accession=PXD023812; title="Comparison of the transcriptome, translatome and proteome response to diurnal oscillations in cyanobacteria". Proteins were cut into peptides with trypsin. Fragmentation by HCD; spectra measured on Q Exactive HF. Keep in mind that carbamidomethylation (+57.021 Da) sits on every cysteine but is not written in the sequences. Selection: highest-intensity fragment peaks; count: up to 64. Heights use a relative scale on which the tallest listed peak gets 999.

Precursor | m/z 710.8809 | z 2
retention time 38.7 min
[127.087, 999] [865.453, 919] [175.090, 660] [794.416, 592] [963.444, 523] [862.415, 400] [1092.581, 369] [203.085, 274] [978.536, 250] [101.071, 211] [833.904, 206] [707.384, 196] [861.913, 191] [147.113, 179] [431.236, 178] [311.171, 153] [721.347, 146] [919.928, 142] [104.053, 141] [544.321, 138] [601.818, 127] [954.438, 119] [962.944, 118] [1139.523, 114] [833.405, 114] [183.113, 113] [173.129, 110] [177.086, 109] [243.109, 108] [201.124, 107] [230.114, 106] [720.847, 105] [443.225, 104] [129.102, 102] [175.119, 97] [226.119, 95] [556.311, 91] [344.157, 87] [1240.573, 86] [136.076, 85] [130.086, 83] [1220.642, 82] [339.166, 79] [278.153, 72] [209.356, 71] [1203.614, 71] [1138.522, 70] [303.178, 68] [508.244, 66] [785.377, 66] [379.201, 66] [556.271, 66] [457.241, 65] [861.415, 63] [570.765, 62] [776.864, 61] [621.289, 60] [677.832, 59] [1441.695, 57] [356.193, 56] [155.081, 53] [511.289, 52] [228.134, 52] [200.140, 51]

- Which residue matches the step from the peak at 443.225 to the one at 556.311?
  The residue mass of leucine or isoleucine (L/I) is 113.084, which matches the gap of 113.086.

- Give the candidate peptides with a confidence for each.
  VTQNLASYIQQR
Reliability: very strong

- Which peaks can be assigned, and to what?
  y1 175.119 | y2 303.178 | y3 431.236 | y4 544.321 | y5 707.384 | y6 794.416 | y7 865.453 | y8 978.536 | y9 1092.581 | y10 1220.642 | b2 201.124 | b4 443.225 | b5 556.311 | y10-NH3 1203.614 | y10-H2O^2 601.818 | b2-H2O 183.113 | b3-H2O 311.171 | a2 173.129 | TQN internal 344.157 | QNL internal 356.193 | TQNL internal 457.241 | immonium Q 101.071 | immonium Y 136.076